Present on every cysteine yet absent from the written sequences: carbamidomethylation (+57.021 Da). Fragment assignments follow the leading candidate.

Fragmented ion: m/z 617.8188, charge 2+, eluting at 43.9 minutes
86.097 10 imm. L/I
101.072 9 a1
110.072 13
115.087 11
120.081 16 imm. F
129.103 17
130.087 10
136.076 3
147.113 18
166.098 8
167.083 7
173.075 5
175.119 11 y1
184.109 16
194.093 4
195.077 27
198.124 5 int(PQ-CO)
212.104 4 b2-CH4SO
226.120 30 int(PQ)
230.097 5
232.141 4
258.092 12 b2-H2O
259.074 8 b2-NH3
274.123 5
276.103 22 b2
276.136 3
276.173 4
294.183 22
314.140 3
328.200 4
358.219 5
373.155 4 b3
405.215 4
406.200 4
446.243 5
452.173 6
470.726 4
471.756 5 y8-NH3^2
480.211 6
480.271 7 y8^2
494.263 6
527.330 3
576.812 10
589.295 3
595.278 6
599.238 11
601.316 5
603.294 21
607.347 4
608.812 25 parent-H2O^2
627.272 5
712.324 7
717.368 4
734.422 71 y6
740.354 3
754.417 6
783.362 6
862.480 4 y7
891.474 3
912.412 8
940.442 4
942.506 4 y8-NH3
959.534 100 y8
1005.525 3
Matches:
1) QM[Oxidation]PQPTFTLR	highly likely, 90%
Mods: oxidation on M2
Molecular formula: C54H87N15O16S
Error: +4.4 ppm
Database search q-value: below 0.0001
Measured neutral mass: 1233.623 Da
Residues whose order the peaks leave open: Q1-M2, P5-L9

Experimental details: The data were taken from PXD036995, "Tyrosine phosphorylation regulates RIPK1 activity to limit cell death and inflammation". Source organism: Homo sapiens. Sample conditions: strain: HEK293T; material: cells; genotype: overexpression of Flag-tagged human RIPK1; treatment: anti-Flag pull-down of Flag-RIPK1; extract: anti-Flag immunoprecipitate, in-gel tryptic digest. Proteins were subjected to digestion with trypsin. The instrument in this experiment was Orbitrap Fusion; ions were fragmented by HCD.